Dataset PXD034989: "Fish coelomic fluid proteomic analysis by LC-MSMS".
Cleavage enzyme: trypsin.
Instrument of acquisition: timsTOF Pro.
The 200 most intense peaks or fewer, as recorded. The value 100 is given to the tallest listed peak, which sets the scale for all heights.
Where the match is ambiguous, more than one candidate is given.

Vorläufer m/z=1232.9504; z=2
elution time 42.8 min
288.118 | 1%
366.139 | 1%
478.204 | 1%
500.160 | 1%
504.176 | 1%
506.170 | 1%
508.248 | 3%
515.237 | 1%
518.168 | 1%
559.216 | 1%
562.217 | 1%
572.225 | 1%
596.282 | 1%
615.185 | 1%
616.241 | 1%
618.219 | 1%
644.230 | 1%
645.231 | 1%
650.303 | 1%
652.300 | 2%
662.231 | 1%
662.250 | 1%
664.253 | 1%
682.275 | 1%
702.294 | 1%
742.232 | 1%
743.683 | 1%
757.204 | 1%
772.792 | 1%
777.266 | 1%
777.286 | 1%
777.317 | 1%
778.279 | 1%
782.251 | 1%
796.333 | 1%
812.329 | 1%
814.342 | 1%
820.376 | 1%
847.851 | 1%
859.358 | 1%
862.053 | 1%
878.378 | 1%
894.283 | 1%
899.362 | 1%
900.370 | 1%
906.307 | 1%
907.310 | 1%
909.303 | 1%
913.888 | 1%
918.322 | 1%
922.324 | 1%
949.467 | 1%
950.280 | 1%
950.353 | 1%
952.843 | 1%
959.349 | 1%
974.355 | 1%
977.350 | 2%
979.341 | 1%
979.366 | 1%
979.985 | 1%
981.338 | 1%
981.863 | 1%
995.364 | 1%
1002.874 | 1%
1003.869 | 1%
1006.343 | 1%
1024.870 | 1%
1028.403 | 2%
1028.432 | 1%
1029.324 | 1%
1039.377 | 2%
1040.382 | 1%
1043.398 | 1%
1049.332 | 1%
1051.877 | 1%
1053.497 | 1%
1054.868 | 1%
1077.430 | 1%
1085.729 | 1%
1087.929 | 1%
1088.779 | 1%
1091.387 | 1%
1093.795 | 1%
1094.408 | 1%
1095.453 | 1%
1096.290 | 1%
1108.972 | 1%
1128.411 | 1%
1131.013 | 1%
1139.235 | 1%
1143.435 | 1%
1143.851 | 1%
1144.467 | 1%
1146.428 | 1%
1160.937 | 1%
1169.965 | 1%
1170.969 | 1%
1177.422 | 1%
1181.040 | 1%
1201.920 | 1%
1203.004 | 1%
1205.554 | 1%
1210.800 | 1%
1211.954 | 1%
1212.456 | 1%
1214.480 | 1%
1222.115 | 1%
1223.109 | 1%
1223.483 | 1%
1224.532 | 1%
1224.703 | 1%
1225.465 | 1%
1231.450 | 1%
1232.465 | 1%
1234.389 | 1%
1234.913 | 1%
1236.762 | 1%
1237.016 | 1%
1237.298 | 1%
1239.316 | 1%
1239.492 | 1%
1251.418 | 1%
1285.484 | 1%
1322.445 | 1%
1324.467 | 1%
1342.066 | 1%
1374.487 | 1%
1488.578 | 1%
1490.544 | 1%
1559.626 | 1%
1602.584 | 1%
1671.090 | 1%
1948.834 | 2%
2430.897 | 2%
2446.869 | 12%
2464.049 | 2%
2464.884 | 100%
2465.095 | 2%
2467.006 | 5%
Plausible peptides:
* DC[Carbamidomethyl]LDGTDEANC[Carbamidomethyl]ADESC[Carbamidomethyl]GSGEFR (confidence 60%)
Fragment matches:
* 504.18 = b4
* 508.25 = y4
* 644.23 = b6-H2O
* 645.23 = b6-H2O isotope
* 652.30 = y6
* 662.25 = b6
* 777.27 = b7
* 812.33 = y7
* 899.36 = y8
* 906.31 = b8
* 907.31 = b8 isotope
* 952.84 = y17^2
* 959.35 = b9-H2O
* 977.35 = b9
* 1028.40 = y9
* 1091.39 = b10
* 1143.44 = y10
* 1214.48 = y11
* 1251.42 = b11
* 1322.45 = b12
* 1374.49 = y12
* 2464.88 = prec